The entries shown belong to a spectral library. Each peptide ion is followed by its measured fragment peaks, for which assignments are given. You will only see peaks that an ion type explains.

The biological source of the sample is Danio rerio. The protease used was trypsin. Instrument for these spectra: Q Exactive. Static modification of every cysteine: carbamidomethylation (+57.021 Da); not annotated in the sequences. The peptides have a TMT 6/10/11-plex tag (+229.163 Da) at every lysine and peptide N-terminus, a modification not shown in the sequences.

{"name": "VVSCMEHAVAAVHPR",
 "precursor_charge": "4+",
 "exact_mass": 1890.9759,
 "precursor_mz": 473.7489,
 "peak_list": [[102.056,0.03,"imm(E)"],[104.053,0.04,"imm(M)"],[110.072,1.00,"imm(H)"],[158.093,0.04,"y1-17"],[175.119,0.24,"y1"],[209.103,0.04,"internal-HA"],[230.171,0.22,"whole tag"],[235.119,0.04,"internal-HP"],[255.145,0.05,"y2-17"],[272.172,0.30,"y2"],[301.244,0.06,"a1"],[329.239,0.16,"b1"],[409.231,0.04,"y3"],[428.308,0.15,"b2"],[515.344,0.05,"b3"],[536.761,0.12,"b7^2"],[647.376,0.06,"a4"],[650.369,0.04,"y6"],[675.370,0.06,"b4"],[820.475,0.05,"y8"],[935.453,0.26,"b6"]]}
Posterior probability: 99%